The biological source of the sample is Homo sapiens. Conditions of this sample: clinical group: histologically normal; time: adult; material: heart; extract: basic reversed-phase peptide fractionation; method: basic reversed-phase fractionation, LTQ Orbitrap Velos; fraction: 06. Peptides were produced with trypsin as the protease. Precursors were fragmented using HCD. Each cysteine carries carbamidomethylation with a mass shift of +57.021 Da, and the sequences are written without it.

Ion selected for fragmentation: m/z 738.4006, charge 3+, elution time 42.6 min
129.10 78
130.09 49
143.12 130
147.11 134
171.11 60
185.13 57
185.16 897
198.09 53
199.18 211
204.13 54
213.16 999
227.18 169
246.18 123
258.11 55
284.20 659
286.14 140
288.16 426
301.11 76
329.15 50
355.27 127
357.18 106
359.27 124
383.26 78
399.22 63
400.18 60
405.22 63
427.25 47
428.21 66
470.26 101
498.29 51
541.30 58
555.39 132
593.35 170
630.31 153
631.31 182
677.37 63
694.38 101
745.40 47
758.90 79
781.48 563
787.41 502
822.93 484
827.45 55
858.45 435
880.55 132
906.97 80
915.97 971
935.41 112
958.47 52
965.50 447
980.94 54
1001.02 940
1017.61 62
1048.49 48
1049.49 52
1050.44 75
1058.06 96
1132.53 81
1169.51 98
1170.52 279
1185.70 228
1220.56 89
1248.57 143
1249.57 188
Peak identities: y1 (147.11) | y2 (246.18) | y3 (359.27) | y5 (555.39) | y7 (781.48) | y8 (880.55) | y9 (1017.61) | y11 (1185.70) | y11(2+) (593.35) | y13(2+) (694.38) | y14(2+) (758.90) | y15(2+) (787.41) | y16(2+) (822.93) | y17(2+) (858.45) | y18(2+) (915.97) | y19(2+) (965.50) | y20(2+) (1001.02) | b2 (213.16) | b3 (284.20) | b4 (383.26) | b5 (498.29) | y1-H2O (129.10) | y1-NH3 (130.09) | a2 (185.16) | a4 (355.27) | internal AV-CO (143.12) | internal AV (171.11) | internal LA (185.13) | internal N(deam)AA (258.11) | internal AVN(deam) (286.14) | internal AAGE (329.15) | internal AVN(deam)A (357.18) | internal LAVN(deam) (399.22) | internal PAHV (405.22)
Interpretation: VLAVN(deam)AAGESDPAHVPEPVLVK
Confidence in the match: firm, 99%
Other contenders: none
Intensity explained: 74%; Protein match: Titin (TTN, Q8WZ42); Location: 18116-18137; Neutral mass: 2212.180 Da